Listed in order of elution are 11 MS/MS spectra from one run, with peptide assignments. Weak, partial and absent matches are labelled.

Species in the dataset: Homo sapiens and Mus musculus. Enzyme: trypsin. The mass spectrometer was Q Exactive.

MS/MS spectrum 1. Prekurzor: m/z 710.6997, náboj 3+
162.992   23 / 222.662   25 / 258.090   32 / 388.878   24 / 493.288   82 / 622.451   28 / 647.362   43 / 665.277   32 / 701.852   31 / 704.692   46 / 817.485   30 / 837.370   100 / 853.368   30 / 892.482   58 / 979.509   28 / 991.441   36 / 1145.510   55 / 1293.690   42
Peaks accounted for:
817.485	y8+
493.288	y10++
1293.690	y14+
647.362	y14++
892.482	y19++
979.509	y21++
837.370	b9+
991.441	b11+
1145.510	b13+
258.090	b3-H2O+
704.692	precursor-H2O+++
Candidate peptides:
#1 ATCAPQHGAPGPGPADASKVVAK (high)
Modifications: none | Taxon: Homo sapiens | Order not fixed by the main ion series: A1-T2, C3-A4, P5-A9, P10-G11, P12-G13, P14-A15, D16-K23

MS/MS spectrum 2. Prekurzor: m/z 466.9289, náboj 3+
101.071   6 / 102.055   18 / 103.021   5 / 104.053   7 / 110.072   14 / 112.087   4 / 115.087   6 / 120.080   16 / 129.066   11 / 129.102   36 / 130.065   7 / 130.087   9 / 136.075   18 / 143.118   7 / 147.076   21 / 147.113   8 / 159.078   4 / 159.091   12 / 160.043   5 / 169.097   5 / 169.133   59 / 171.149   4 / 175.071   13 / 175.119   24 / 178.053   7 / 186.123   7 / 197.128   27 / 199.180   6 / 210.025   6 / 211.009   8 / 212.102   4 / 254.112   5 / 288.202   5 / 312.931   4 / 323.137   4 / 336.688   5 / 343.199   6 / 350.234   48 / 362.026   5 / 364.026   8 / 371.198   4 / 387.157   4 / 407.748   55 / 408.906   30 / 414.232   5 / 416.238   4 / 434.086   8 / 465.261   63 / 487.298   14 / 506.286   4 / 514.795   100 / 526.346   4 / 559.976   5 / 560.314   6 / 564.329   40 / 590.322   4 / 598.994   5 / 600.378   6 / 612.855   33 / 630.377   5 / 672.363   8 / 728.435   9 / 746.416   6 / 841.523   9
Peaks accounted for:
175.119	y1+
288.202	y2+
350.234	y6++
407.748	y7++
465.261	y8++
514.795	y9++
564.329	y10++
612.855	y11++
408.906	y11+++
175.071	b2+
526.346	y4-NH3+
506.286	y9-NH3++
254.112	b3-H2O+
147.076	a2+
169.133	PV-CO internal
197.128	PV internal
112.087	imm. R-NH3
Candidate peptides:
#1 SSPVVN(+0.98)DGVVRLR (very high)
Modifications: deamidation on N6 | Taxon: Homo sapiens | Order not fixed by the main ion series: G8-R11

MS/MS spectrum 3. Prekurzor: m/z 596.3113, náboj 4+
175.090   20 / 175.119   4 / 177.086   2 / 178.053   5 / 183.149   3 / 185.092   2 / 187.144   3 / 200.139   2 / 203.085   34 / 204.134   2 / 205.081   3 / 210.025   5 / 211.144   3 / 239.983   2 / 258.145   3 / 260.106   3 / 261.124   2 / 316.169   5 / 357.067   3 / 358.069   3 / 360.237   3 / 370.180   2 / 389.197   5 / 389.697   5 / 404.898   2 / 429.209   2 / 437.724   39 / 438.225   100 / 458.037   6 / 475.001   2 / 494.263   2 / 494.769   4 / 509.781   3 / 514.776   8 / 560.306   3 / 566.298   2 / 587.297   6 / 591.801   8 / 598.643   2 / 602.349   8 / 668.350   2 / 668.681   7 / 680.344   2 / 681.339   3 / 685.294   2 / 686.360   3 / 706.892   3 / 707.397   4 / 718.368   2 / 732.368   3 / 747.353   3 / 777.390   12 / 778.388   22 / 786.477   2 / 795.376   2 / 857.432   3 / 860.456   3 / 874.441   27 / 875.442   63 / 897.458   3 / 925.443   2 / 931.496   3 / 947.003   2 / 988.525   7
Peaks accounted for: nothing assigned
Candidate peptides: unassigned

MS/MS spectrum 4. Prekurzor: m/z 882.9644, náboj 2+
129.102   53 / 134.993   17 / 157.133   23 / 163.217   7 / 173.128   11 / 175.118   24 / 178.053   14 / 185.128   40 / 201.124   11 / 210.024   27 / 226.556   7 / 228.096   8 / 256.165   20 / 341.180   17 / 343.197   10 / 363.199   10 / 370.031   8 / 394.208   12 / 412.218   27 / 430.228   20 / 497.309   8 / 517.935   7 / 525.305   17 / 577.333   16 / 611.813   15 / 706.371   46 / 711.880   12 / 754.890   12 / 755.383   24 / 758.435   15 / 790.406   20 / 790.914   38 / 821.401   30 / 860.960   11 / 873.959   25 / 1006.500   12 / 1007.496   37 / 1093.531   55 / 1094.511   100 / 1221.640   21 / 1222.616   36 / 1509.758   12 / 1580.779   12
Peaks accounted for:
175.118	y1+
363.199	y3+
577.333	y5+
706.371	y6+
821.401	y7+
1007.496	y8+
1094.511	y9+
1222.616	y10+
611.813	y10++
1509.758	y13+
755.383	y13++
1580.779	y14+
790.914	y14++
185.128	b2+
256.165	b3+
343.197	b4+
430.228	b5+
758.435	b8+
412.218	b5-H2O+
525.305	b6-H2O+
157.133	a2+
873.959	precursor-H2O++
173.128	SL-CO internal
201.124	SL internal
Candidate peptides:
#1 AIASSLKSWN(+0.98)ETLTSR (very high)
Modifications: deamidation on N10 | Taxon: Homo sapiens | Order not fixed by the main ion series: A1-I2, T12-L13, T14-S15

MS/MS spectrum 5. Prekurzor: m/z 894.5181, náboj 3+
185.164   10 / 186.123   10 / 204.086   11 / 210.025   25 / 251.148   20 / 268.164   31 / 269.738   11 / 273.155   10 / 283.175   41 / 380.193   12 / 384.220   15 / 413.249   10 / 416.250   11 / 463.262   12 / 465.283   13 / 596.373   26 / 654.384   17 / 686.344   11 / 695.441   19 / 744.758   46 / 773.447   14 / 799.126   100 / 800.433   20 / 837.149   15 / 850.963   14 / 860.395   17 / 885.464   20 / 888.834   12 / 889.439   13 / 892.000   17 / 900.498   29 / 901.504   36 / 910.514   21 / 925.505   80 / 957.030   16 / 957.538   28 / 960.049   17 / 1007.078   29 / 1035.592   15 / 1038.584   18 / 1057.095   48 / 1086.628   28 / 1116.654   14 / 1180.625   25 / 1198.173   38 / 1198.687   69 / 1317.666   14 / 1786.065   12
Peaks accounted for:
773.447	y7+
901.504	y8+
1086.628	y10+
800.433	y16++
850.963	y17++
900.498	y18++
957.030	y19++
1057.095	y21++
1198.173	y24++
799.126	y24+++
654.384	y6-H2O+
268.164	b3-H2O+
283.175	PGK internal
384.220	PGKT internal
596.373	PGKTVI internal
957.538	y19++ isotope
Candidate peptides:
#1 ATIPGKTVIVTGANTGIGKQTALELAR isolated at M+1 (high)
Modifications: none | Taxon: Homo sapiens | Order not fixed by the main ion series: A1-I3, P4-K6, T7-V8, G12-I17, G18-K19, T21-R27

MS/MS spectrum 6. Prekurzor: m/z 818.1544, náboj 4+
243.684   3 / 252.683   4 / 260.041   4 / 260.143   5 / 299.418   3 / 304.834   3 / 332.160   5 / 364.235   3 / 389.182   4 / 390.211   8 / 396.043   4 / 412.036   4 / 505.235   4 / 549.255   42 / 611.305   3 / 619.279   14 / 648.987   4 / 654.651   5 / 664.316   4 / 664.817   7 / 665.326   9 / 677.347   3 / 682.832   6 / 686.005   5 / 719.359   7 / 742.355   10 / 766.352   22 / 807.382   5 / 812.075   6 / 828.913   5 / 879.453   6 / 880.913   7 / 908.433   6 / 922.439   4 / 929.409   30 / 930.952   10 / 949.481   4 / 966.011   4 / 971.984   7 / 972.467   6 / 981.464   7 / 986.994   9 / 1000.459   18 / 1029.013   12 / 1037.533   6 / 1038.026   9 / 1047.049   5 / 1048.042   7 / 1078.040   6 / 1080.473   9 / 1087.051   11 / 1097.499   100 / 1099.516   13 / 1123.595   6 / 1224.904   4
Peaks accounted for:
390.211	y3+
505.235	y4+
619.279	y5+
766.352	y6+
929.409	y7+
1000.459	y8+
1097.499	y9+
549.255	y9++
260.143	b2+
389.182	b3+
880.913	b16++
986.994	b18++
1087.051	b20++
1080.473	y9-NH3+
1029.013	b19-NH3++
1078.040	b20-H2O++
332.160	PAY internal
Candidate peptides:
#1 MKETAEN(+0.98)YLGHTAKNAVITVPAYFNDSQR (low)
#2 MKETAENYLGHTAKN(+0.98)AVITVPAYFNDSQR (low)

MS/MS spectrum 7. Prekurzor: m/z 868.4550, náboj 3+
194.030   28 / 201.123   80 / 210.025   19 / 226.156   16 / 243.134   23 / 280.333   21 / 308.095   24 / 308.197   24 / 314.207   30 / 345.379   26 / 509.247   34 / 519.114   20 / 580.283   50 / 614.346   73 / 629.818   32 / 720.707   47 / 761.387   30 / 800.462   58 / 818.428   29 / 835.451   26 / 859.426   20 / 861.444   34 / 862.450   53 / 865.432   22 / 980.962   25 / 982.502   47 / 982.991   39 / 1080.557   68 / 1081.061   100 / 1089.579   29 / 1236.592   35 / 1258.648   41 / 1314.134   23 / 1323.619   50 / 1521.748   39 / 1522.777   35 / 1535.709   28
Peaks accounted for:
835.451	y7+
1236.592	y12+
1323.619	y13+
1521.748	y15+
761.387	y15++
861.444	y17++
982.502	y19++
1080.557	y21++
201.123	b2+
314.207	b3+
862.450	precursor-NH3+++
1081.061	y21++ isotope
Candidate peptides:
#1 SLIEPVNQSIVVSGESGAGKTWTSR isolated at M+1 (high)
Modifications: none | Order not fixed by the main ion series: S1-L2, P5-V6, N7-Q8, S9-I10, G14-A18, G19-R25

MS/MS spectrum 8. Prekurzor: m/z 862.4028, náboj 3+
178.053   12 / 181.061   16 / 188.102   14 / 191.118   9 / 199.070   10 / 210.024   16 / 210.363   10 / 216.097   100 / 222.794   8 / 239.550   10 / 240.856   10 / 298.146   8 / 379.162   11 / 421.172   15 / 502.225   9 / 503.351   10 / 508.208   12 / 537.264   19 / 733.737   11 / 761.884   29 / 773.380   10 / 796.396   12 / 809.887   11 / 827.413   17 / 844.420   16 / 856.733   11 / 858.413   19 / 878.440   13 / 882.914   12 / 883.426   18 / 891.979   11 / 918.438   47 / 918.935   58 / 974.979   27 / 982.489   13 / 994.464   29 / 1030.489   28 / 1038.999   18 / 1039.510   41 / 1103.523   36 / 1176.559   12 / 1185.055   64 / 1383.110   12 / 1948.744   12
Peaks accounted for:
537.264	y4+
994.464	y8+
882.914	y14++
918.438	y15++
974.979	y16++
1038.999	y17++
1103.523	y18++
1185.055	y19++
216.097	b2+
379.162	b3+
508.208	b4+
809.887	y13-NH3++
1030.489	y17-NH3++
1176.559	y19-NH3++
199.070	b2-NH3+
188.102	a2+
421.172	QYE internal
918.935	y15++ isotope
Candidate peptides:
#1 SQYEQLAEQNRKDAEAWFNEK isolated at M+1 (very low)

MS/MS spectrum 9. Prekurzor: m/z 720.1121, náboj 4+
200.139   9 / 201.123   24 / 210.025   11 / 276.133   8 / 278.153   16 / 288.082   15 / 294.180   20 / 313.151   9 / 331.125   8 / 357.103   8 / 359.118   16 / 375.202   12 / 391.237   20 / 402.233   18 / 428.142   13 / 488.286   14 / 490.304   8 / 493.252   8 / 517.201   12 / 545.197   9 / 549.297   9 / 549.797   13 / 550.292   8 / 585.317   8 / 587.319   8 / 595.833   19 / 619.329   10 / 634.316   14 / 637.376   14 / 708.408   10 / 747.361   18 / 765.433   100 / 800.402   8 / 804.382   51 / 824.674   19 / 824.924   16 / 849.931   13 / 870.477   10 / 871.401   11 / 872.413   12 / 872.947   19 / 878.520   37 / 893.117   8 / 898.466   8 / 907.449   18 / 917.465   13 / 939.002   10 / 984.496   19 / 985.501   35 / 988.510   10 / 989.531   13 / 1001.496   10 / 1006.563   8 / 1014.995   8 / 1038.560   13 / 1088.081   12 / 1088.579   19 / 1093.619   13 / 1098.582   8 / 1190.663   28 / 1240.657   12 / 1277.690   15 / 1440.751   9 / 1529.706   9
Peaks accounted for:
278.153	y2+
391.237	y3+
490.304	y4+
637.376	y5+
708.408	y6+
765.433	y7+
878.520	y8+
1006.563	y9+
1093.619	y10+
1190.663	y11+
595.833	y11++
1277.690	y12+
1440.751	y13+
1038.560	y19++
1088.081	y20++
331.125	b4+
989.531	y9-NH3+
587.319	y11-NH3++
428.142	b5-H2O+
276.133	GAF internal
288.082	N(+0.98)GD internal
313.151	PSQ internal
359.118	N(+0.98)GDA internal
375.202	GAFV internal
1088.579	y20++ isotope
Candidate peptides:
#1 ASN(+0.98)GDAWVEAHGKLYSPSQIGAFVLMK (moderate)

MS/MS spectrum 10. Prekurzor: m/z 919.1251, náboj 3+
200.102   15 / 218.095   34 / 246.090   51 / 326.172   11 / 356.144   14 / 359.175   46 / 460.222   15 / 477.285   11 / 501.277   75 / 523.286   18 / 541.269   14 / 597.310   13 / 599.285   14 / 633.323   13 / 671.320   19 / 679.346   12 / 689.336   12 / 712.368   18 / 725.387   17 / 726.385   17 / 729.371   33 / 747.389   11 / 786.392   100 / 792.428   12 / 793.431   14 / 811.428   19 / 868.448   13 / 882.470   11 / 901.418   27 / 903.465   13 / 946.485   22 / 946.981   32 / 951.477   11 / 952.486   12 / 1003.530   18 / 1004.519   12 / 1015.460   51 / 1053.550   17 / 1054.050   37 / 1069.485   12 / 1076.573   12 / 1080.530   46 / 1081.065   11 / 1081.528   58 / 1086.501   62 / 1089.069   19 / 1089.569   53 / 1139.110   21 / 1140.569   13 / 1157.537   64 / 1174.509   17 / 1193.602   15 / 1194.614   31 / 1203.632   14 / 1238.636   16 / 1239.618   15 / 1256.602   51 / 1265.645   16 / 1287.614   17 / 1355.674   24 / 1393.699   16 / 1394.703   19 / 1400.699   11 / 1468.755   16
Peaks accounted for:
501.277	y4+
729.371	y6+
901.418	y8+
1015.460	y9+
1086.501	y10+
1157.537	y11+
1256.602	y12+
1355.674	y13+
1468.755	y14+
246.090	b2+
359.175	b3+
460.222	b4+
1287.614	b13+
1400.699	b14+
671.320	b7-H2O+
218.095	a2+
326.172	PLD internal
599.285	PLDGCI internal
Candidate peptides:
#1 NMITGTAPLDGCILVVAANDGPMPQTR (very high)
Modifications: none | Order not fixed by the main ion series: N1-M2, G5-I13, D20-G21, P22-M23, P24-R27

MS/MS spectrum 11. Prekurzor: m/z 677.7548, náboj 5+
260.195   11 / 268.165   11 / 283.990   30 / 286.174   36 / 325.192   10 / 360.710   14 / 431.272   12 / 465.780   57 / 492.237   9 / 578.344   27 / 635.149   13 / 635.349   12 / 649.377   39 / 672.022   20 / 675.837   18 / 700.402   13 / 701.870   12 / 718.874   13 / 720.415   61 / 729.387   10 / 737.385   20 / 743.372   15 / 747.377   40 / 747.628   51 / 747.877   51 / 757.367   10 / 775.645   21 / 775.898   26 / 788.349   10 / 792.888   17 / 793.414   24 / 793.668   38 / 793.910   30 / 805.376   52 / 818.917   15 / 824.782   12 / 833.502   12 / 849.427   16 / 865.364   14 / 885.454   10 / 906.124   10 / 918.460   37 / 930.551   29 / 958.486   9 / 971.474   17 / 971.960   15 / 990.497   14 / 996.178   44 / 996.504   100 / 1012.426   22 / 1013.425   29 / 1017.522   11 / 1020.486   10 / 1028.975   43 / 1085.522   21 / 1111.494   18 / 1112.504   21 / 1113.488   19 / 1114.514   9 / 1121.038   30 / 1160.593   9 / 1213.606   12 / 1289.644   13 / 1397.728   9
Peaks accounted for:
431.272	y3+
578.344	y4+
649.377	y5+
325.192	y5++
720.415	y6+
360.710	y6++
833.502	y7+
930.551	y8+
465.780	y8++
1160.593	y10+
1289.644	y11+
701.870	y12++
737.385	y13++
818.917	y14++
996.178	y26+++
286.174	b3+
268.165	b3-H2O+
996.504	y26+++ isotope
Candidate peptides:
#1 TIALN(+0.98)GVEDVRTVLEHYALEDDPLAAFKQR (high)
Modifications: deamidation on N5 | Taxon: Homo sapiens | Order not fixed by the main ion series: T1-A3, N5-H16, K28-R30